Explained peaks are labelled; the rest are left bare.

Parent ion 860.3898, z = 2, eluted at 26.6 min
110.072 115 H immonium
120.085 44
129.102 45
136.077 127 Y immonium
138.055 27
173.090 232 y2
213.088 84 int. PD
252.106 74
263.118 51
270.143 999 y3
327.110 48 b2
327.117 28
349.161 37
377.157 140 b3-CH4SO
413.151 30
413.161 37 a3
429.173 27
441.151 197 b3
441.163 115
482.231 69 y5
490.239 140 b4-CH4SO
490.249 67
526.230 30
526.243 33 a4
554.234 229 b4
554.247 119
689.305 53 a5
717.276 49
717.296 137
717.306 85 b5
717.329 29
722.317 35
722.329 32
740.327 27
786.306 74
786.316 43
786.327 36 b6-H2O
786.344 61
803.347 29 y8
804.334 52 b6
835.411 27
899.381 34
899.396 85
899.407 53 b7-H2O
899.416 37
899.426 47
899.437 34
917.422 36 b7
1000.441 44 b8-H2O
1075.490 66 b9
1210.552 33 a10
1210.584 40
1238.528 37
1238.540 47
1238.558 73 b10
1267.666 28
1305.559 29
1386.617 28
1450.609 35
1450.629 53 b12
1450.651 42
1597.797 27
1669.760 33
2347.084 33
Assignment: [+42.0106]-M[+15.9949]HNLYSITGYPDPPG
Confidence: 98%
Mass error: +2.3 ppm
Cleavages seen: 10 of 14
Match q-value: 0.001
From protein: C-type lectin domain family 17, member A (CLEC17A, Q6ZS10)
Residues: 1-15
Measured neutral mass: 1718.765 Da
Residues the ladder does not order: M1-H2, T8-G9, P11-D12, P14-G15

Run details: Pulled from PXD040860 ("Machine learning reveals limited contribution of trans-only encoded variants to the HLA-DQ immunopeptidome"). The biological material was derived from Homo sapiens. A protease was not used on the sample before the peptides were measured. Instrument | TripleTOF 5600.